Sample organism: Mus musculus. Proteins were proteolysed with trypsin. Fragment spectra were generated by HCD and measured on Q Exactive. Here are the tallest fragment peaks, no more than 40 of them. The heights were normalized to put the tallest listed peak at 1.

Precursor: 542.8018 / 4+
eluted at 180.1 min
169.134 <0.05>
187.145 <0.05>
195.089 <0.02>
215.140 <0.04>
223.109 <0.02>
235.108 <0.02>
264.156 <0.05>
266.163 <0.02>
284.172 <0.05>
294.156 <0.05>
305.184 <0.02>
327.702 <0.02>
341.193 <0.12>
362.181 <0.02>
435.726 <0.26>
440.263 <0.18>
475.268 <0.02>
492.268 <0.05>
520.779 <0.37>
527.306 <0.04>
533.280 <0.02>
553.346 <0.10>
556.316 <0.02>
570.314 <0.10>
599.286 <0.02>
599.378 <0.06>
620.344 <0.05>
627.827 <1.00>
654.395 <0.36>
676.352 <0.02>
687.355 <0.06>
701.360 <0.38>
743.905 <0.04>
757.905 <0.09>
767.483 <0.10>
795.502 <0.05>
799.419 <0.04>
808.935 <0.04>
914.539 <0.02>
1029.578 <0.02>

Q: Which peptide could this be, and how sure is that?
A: RRVDVEDLGVDFLTIVGHK (secure, 99%)

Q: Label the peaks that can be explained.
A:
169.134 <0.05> [?]
187.145 <0.05> [int(LT-CO)]
195.089 <0.02> [int(GH)]
215.140 <0.04> [int(LT)]
223.109 <0.02> [?]
235.108 <0.02> [?]
264.156 <0.05> [b4^2]
266.163 <0.02> [y2-H2O]
284.172 <0.05> [y2]
294.156 <0.05> [int(VGH)]
305.184 <0.02> [?]
327.702 <0.02> [y6^2]
341.193 <0.12> [y3]
362.181 <0.02> [?]
435.726 <0.26> [b7^2]
440.263 <0.18> [y4]
475.268 <0.02> [?]
492.268 <0.05> [b8^2]
520.779 <0.37> [b9^2]
527.306 <0.04> [b4]
533.280 <0.02> [?]
553.346 <0.10> [y5]
556.316 <0.02> [y10-NH3^2]
570.314 <0.10> [b10^2]
599.286 <0.02> [?]
599.378 <0.06> [?]
620.344 <0.05> [?]
627.827 <1.00> [b11^2]
654.395 <0.36> [y6]
676.352 <0.02> [?]
687.355 <0.06> [?]
701.360 <0.38> [b12^2]
743.905 <0.04> [?]
757.905 <0.09> [b13^2]
767.483 <0.10> [y7]
795.502 <0.05> [?]
799.419 <0.04> [b14-H2O^2]
808.935 <0.04> [?]
914.539 <0.02> [y8]
1029.578 <0.02> [y9]

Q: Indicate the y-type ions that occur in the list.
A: y2, y3, y4, y5, y6, y7, y8 and y9.

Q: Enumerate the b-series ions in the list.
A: b4, b7, b8, b9, b10, b11, b12 and b13.

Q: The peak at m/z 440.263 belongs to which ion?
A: Assignment for m/z 440.263: y4, i.e. the last 4 residues (VGHK), charge 1+.

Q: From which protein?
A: Selenocysteine lyase (Scly, Q9JLI6), residues 229 to 247.